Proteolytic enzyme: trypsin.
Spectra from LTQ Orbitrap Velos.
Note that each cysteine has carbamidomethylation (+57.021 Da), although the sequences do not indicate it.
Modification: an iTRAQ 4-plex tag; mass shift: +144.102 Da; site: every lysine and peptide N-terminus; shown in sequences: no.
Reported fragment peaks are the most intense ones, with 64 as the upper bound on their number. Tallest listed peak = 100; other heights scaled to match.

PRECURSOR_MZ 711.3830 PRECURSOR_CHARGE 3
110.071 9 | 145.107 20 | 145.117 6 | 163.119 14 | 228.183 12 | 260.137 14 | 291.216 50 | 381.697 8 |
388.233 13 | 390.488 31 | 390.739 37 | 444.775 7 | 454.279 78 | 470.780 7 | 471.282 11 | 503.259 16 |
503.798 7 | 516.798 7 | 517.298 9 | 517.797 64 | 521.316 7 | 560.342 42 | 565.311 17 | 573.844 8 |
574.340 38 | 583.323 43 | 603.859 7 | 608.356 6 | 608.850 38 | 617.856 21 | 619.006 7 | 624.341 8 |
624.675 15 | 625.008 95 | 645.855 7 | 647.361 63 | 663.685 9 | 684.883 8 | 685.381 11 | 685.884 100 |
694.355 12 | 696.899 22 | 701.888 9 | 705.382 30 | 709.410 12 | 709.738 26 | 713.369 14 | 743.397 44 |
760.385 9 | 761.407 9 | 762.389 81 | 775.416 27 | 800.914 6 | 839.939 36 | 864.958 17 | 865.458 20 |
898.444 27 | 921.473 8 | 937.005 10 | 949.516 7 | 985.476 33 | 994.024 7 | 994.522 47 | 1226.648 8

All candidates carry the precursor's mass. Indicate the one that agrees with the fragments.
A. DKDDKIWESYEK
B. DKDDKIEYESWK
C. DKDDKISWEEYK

C fits best. Matching the b and y ions to the spectrum gives 15 for A, 13 for B and 19 for C.

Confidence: 0.99
Identified fragments:
y1: 291.216
y2: 454.279
y3: 583.323
y5: 898.444
y6: 985.476
y8^2: 685.884
y9^2: 743.397
y10^2: 800.914
y11^2: 937.005
y11^3: 625.008
b1: 260.137
b3: 647.361
b4: 762.389
b4^2: 381.697
b5^2: 517.797
b6^2: 574.340
b7^2: 617.856
b9^2: 775.416
b10^2: 839.939
b11^2: 921.473
y3-18: 565.311
y4-18: 694.355
b7-18^2: 608.850
b8-18^2: 701.888
precursor-18^3: 705.382
internal KD: 388.233
internal KDD: 503.259